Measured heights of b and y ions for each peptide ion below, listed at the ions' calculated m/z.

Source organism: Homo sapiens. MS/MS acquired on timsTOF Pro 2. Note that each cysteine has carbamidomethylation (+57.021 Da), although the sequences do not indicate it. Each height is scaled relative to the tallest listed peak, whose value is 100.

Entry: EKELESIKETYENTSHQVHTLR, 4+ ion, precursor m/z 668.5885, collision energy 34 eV
Peak: 313.193 / 37 y5^2
Peak: 377.222 / 9 y6^2
Peak: 387.187 / 47 b3
Peak: 389.251 / 23 y3
Peak: 445.751 / 24 y7^2
Peak: 489.267 / 81 y8^2
Peak: 500.271 / 51 b4
Peak: 526.310 / 80 y4
Peak: 596.813 / 45 y10^2
Peak: 625.378 / 44 y5
Peak: 661.334 / 100 y11^2
Peak: 716.346 / 27 b6
Peak: 742.866 / 58 y12^2
Peak: 753.437 / 63 y6
Peak: 793.390 / 46 y13^2
Peak: 829.430 / 28 b7
Peak: 857.911 / 44 y14^2
Peak: 890.495 / 20 y7
Peak: 921.958 / 49 y15^2
Peak: 977.528 / 9 y8
Peak: 978.500 / 84 y16^2
Peak: 1022.016 / 23 y17^2
Peak: 1078.575 / 11 y9
Peak: 1350.679 / 45 b11
Peak: 1585.772 / 33 y13

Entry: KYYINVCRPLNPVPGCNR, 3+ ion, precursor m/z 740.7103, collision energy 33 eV
Peak: 292.166 / 14 b2
Peak: 302.137 / 66 y5^2
Peak: 455.229 / 34 b3
Peak: 568.313 / 31 b4
Peak: 603.267 / 46 y5
Peak: 640.338 / 54 y11^2
Peak: 654.350 / 43 b10^2
Peak: 682.356 / 30 b5
Peak: 702.335 / 33 y6
Peak: 711.372 / 33 b11^2
Peak: 720.353 / 26 y12^2
Peak: 759.898 / 50 b12^2
Peak: 769.888 / 24 y13^2
Peak: 781.424 / 25 b6
Peak: 799.388 / 27 y7
Peak: 809.432 / 36 b13^2
Peak: 826.909 / 100 y14^2
Peak: 883.451 / 29 y15^2
Peak: 913.431 / 17 y8
Peak: 964.983 / 33 y16^2
Peak: 966.485 / 18 b16^2
Peak: 1046.514 / 13 y17^2
Peak: 1123.568 / 22 y10

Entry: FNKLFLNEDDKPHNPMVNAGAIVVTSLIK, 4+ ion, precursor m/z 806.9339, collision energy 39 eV
Peak: 260.197 / 36 y2
Peak: 436.794 / 27 y8^2
Peak: 460.313 / 16 y4
Peak: 503.298 / 75 b4
Peak: 561.361 / 27 y5
Peak: 650.366 / 18 b5
Peak: 660.429 / 75 y6
Peak: 759.497 / 60 y7
Peak: 763.450 / 16 b6
Peak: 872.582 / 100 y8
Peak: 943.619 / 14 y9
Peak: 1000.640 / 66 y10
Peak: 1020.504 / 32 b17^2
Peak: 1071.677 / 30 y11
Peak: 1141.555 / 30 b20^2
Peak: 1177.073 / 59 b21^2
Peak: 1185.720 / 34 y12
Peak: 1236.589 / 38 b10

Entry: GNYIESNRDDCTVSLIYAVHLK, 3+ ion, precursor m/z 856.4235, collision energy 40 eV
Peak: 260.197 / 80 y2
Peak: 335.135 / 92 b3
Peak: 397.256 / 80 y3
Peak: 448.219 / 74 b4
Peak: 496.324 / 92 y4
Peak: 522.316 / 88 y9^2
Peak: 567.361 / 62 y5
Peak: 571.850 / 34 y10^2
Peak: 622.374 / 83 y11^2
Peak: 713.289 / 54 b12^2
Peak: 730.425 / 40 y6
Peak: 843.509 / 34 y7
Peak: 862.881 / 22 b15^2
Peak: 934.438 / 54 b8
Peak: 952.488 / 17 y16^2
Peak: 956.593 / 38 y8
Peak: 996.004 / 15 y17^2
Peak: 1043.625 / 95 y9
Peak: 1060.526 / 72 y18^2
Peak: 1117.068 / 100 y19^2
Peak: 1142.693 / 17 y10
Peak: 1164.492 / 40 b10
Peak: 1198.599 / 17 y20^2
Peak: 1324.522 / 68 b11
Peak: 1425.570 / 37 b12
Peak: 1524.638 / 35 b13

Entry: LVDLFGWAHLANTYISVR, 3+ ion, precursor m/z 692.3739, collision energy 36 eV
Peak: 328.187 / 46 b3
Peak: 441.271 / 99 b4
Peak: 474.303 / 42 y4
Peak: 587.322 / 39 y10^2
Peak: 637.367 / 62 y5
Peak: 738.414 / 39 y6
Peak: 817.926 / 14 y14^2
Peak: 874.468 / 14 y15^2
Peak: 923.495 / 100 y8
Peak: 931.981 / 70 y16^2
Peak: 981.515 / 58 y17^2
Peak: 1036.579 / 81 y9
Peak: 1173.637 / 14 y10
Peak: 1244.675 / 20 y11
Peak: 1487.775 / 62 y13

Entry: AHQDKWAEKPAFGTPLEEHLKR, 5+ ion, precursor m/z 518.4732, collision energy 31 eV
Peak: 209.103 / 92 b2
Peak: 303.214 / 14 y2
Peak: 337.162 / 39 b3
Peak: 416.298 / 100 y3
Peak: 462.767 / 17 y7^2
Peak: 553.357 / 42 y4
Peak: 596.299 / 33 b10^2
Peak: 682.399 / 79 y5
Peak: 876.476 / 14 y15^2
Peak: 924.526 / 14 y7
Peak: 1021.579 / 60 y8
Peak: 1143.569 / 35 b20^2